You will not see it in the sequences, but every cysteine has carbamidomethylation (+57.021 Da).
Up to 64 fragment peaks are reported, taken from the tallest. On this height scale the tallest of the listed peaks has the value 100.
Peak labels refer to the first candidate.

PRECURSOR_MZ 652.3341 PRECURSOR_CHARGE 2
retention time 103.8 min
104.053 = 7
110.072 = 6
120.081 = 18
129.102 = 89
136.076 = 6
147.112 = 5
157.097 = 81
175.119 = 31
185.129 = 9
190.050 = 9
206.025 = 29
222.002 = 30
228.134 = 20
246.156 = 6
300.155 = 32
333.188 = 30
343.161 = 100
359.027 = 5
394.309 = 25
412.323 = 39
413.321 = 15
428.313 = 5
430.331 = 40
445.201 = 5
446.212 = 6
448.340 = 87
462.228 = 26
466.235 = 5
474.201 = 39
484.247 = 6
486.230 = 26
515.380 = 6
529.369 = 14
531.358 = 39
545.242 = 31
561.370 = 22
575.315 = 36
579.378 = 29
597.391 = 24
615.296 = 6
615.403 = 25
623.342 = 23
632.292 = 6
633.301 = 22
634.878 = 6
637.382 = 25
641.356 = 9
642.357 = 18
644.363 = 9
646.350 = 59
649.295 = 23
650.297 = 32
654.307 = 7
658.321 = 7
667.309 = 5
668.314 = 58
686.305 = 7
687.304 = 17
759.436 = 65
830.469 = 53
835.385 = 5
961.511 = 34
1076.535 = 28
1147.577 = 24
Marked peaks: 104.053 immonium M, 129.102 a(1), 157.097 b(1), 175.119 y(1), 185.129 AL internal, 228.134 b(2), 246.156 y(2), 333.188 y(3), 343.161 b(3), 445.201 y(4)-NH3, 462.228 y(4), 474.201 b(4), 545.242 b(5), 575.315 y(5), 646.350 y(6), 658.321 b(6), 759.436 y(7), 830.469 y(8), 961.511 y(9), 1076.535 y(10), 1147.577 y(11)
Assignment: (+43.01)-LADMALALESAR
Chance of being right: 90%
PTMs: carbamylation on the N-terminus; Chemical formula: C54H94N16O19S; Calculated monoisotopic mass: 1302.6602 Da; Matched intensity: 49%; Protein: Short-chain specific acyl-CoA dehydrogenase, mitochondrial (ACADS, P16219); Measured neutral mass: 1302.654 Da

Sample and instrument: The sample material stems from Homo sapiens. Conditions of this sample: material: liver tissue; method: LC-MS/MS, Q Exactive HF. Protein cleavage by trypsin. These are HCD spectra.